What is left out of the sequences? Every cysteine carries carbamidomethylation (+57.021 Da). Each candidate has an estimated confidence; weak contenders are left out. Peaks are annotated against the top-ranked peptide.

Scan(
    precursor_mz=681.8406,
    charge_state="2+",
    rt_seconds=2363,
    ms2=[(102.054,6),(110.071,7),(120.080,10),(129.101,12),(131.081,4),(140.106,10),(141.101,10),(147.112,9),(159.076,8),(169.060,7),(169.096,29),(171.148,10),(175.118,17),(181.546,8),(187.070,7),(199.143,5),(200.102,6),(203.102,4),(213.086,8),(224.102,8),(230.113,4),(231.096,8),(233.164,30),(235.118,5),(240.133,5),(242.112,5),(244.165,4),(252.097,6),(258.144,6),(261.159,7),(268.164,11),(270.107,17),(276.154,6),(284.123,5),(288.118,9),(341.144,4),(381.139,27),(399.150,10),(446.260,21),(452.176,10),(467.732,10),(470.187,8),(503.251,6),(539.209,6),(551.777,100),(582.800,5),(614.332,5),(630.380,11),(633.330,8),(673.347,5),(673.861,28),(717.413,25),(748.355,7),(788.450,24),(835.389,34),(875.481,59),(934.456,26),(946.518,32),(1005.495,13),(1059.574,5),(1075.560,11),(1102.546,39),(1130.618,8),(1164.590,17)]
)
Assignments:
102.054 → a1
129.101 → y1-H2O
147.112 → y1
159.076 → a2
169.060 → b2-H2O
187.070 → b2
230.113 → int ASA
258.144 → y2-H2O
270.107 → b3-H2O
276.154 → y2
288.118 → b3
399.150 → b4-H2O
446.260 → y4
470.187 → b5-H2O
630.380 → y5
717.413 → y6
788.450 → y7
875.481 → y8
946.518 → y9
1075.560 → y10
Likeliest peptide: EGTEASASK(prop)GLEK
Chance of being right: 90%
Chemical formula: C56H95N15O24 | Calculated monoisotopic mass: 1361.6674 Da | Share of listed intensity explained: 33% | Species: Homo sapiens | Neutral mass: 1361.667 Da | Order not fixed by the main ion series: E1-G2, G10-L11

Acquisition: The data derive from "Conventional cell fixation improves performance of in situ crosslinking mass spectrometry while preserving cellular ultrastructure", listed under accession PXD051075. The study covers Escherichia coli and Homo sapiens. Sample conditions: strain: A549; material: cells; treatment: 4% formaldehyde fixation; dose: 1 mM labeling reagent; time: 30 min labeling; medium: Ham's F-12K with 10% FBS. For digestion, trypsin was used. MS2 spectra: HCD, acquired on Orbitrap Eclipse.